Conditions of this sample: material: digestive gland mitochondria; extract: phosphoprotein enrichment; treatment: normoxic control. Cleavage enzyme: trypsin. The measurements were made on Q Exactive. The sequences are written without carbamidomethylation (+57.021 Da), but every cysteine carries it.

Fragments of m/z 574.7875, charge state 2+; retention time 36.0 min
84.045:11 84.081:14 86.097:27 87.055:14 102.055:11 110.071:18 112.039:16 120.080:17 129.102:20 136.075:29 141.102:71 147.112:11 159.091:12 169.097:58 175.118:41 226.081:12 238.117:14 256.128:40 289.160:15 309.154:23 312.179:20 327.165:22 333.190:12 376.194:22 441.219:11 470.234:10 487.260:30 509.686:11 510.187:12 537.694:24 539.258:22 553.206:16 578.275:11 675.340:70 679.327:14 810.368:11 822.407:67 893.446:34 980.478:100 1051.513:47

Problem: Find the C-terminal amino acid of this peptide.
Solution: Arginine (R).

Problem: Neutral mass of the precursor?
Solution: 1147.560 Da, obtained as 2 × (m/z − 1.00728).

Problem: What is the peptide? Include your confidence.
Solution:
1. PASAFTSPAGSR: 99%

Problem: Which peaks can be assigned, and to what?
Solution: [(120.08, "immonium F"), (141.10, "a2+"), (169.10, "b2+"), (175.12, "y1+"), (238.12, "b3-H2O+"), (256.13, "b3+"), (309.15, "b4-H2O+"), (327.17, "b4+"), (470.23, "y5-NH3+"), (487.26, "y5+"), (675.34, "y7+"), (822.41, "y8+"), (893.45, "y9+"), (980.48, "y10+"), (1051.51, "y11+")]

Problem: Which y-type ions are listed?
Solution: y1, y5, y7, y8, y9, y10 and y11.